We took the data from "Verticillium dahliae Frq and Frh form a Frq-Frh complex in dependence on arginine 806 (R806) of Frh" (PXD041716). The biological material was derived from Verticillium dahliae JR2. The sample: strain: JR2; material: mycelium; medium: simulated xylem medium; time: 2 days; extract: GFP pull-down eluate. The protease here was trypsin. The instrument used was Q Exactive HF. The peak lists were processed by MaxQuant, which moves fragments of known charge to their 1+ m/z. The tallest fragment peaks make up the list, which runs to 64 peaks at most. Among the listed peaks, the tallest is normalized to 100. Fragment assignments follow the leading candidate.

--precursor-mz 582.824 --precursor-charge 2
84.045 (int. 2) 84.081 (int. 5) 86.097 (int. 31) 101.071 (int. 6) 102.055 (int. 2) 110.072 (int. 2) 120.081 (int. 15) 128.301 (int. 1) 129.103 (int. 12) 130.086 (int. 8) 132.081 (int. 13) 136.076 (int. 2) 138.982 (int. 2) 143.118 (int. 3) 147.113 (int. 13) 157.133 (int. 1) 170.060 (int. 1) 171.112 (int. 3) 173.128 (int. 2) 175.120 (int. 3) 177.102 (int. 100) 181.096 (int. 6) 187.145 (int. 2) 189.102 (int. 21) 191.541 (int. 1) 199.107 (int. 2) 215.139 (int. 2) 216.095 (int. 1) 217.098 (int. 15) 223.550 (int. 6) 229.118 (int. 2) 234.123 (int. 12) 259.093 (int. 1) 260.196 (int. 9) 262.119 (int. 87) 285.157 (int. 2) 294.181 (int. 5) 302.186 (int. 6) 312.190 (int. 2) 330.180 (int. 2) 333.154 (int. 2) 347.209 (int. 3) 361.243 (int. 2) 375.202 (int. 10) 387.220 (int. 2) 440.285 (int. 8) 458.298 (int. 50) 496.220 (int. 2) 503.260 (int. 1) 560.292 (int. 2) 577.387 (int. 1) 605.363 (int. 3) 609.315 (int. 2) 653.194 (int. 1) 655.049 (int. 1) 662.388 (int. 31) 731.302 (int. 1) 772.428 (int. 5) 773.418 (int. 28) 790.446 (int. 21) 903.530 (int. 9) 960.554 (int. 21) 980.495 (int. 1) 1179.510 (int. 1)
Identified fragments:
84.05 → immonium Q-NH3
84.08 → immonium K-NH3
86.10 → immonium L/I
101.07 → immonium Q
120.08 → immonium F
129.10 → y1-H2O
130.09 → y1-NH3
143.12 → int GI-CO
147.11 → y1
171.11 → int GI
177.10 → a1
181.10 → int PT-H2O
187.15 → int TL-CO
199.11 → int PT
215.14 → int TL
234.12 → a2
260.20 → y2
262.12 → b2
294.18 → y5-H2O^2
312.19 → int PTL
333.15 → int QGF
347.21 → a3
361.24 → y3
375.20 → b3
440.29 → y4-H2O
458.30 → y4
503.26 → b4
605.36 → y5
662.39 → y6
772.43 → y7-H2O
773.42 → y7-NH3
790.45 → y7
903.53 → y8
960.55 → y9
Candidates:
1. [Carbamidomethyl]-FGIQGFPTLK, probable, 90%
Chemical formula: C56H85N13O14
Cleavages seen: 9 of 9
Order not fixed by the main ion series: none